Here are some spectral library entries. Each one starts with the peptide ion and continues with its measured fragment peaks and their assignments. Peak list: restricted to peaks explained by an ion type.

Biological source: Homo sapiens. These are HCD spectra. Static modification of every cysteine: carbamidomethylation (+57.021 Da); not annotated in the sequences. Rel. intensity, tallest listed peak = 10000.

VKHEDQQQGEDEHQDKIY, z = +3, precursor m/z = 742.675
182.082	4800 y1
228.171	4155 b2
295.166	3528 y2
433.217	6090 b7²⁺
497.243	2638 b8²⁺
609.300	3895 b5
666.953	8304 y16³⁺
737.003	2624 precursor-NH3³⁺
844.862	2486 b14²⁺
902.382	4773 b15²⁺
957.919	2386 b16-NH3²⁺
966.429	10000 b16²⁺
999.927	8710 y16²⁺
1233.539	3571 y10
Match confidence: secure

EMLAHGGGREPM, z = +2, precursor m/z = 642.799
110.072	1915 imm. H
181.110	353 internal AH-CO
209.105	662 internal AH
233.097	1626 a2
243.081	395 b2-H2O
247.112	1472 y2
261.092	2966 b2
322.189	253 internal LAH
328.172	486 internal GGGR
356.166	1161 b3-H2O
374.176	1414 b3
411.690	260 y8-H2O²⁺
420.695	6797 y8²⁺
445.216	281 b4
456.214	1644 y9²⁺
510.738	281 b10-H2O²⁺
512.756	1600 y10²⁺
519.746	382 b10²⁺
554.278	1117 a5
564.263	589 b5-H2O
568.274	372 b11²⁺
578.277	676 y11²⁺
582.273	991 b5
589.281	339 y5
633.793	4539 precursor-H2O²⁺
639.293	384 b6
646.302	1616 y6
703.323	10000 y7
840.382	5522 y8
911.421	2944 y9
1024.506	927 y10
1038.488	322 b10
Match confidence: secure